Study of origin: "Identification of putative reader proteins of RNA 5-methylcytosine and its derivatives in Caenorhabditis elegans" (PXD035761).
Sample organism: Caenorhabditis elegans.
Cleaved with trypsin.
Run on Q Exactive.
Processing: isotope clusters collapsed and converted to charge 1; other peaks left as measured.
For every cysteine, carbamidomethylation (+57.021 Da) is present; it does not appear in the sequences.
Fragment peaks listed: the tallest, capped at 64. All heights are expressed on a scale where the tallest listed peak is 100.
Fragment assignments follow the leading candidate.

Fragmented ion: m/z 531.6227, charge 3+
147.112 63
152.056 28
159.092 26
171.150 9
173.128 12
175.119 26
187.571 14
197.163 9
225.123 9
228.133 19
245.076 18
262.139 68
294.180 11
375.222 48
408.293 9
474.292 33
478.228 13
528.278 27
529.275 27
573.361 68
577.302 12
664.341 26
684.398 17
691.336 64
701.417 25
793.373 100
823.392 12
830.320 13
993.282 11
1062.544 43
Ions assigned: y1 +K at 147.112, y2 +D at 262.139, y3 +I at 375.222, y4 +V at 474.292, y5 +V at 573.361, y6 +Q at 701.417, b4 at 478.228, b5 +V at 577.302, b7 +SE at 793.373, y6-NH3 at 684.398, int VQ at 228.133
Call: KYGEVSEVQVVIDK
Estimated probability: 0.99
Modifications: none; Calculated mass: 1591.8457 Da; Error: +0.3 ppm; Backbone bonds with an ion: 9 of 13; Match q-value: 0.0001; Species: Caenorhabditis elegans; Neutral mass: 1591.846 Da; Residues whose order the peaks leave open: K1-E4, S6-E7